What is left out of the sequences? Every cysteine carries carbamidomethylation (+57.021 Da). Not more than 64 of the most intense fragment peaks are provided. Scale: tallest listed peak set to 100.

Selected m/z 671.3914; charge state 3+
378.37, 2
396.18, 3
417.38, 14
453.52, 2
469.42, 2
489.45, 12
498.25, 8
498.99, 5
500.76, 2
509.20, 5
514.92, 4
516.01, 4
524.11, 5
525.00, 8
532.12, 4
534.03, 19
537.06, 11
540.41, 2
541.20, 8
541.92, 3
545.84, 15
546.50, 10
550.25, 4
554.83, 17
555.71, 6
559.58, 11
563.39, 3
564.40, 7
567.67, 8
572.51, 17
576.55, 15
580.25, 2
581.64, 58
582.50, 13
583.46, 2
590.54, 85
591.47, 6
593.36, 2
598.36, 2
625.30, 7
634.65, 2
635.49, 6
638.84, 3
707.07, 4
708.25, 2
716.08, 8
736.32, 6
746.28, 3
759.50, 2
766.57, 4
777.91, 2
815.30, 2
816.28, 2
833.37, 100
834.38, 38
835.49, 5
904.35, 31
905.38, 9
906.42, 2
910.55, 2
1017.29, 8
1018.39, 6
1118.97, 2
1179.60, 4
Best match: IRAKIPGTGTLAPTASVSGSK
Reliability: almost certain
Modified residues: none
Calculated mass: 2011.1426 Da
Backbone bonds with an ion: 5 of 20
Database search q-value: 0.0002
Protein: Reticulon-2 (Rtn2, O70622)
Protein positions: 447-467
Organism: Mus musculus
Measured neutral mass: 2011.152 Da
Residues the ladder does not order: I1-K4, I5-G9, P13-K21
Labelled peaks: y9+ 833.37, y9++ 417.38, y10+ 904.35, y11++ 509.20, y12++ 559.58, b4+ 469.42, b10++ 498.25, b11++ 554.83, b12+ 1179.60, b12++ 590.54, b10-H2O++ 489.45, b11-H2O++ or b17+++ 545.84, y19+++ or b12-H2O++ 581.64, y16++ or b15-H2O++ 716.08, y9+ iso1 834.38, y10+ iso1 905.38

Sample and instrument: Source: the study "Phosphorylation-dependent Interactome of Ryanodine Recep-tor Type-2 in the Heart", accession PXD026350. Origin (species): Mus musculus. The sample: material: heart ventricle lysate. The proteins had been digested by trypsin. Precursors were fragmented using CID; instrument: LTQ Orbitrap Discovery. Fragments were measured at unit resolution, so match them within 0.5 m/z.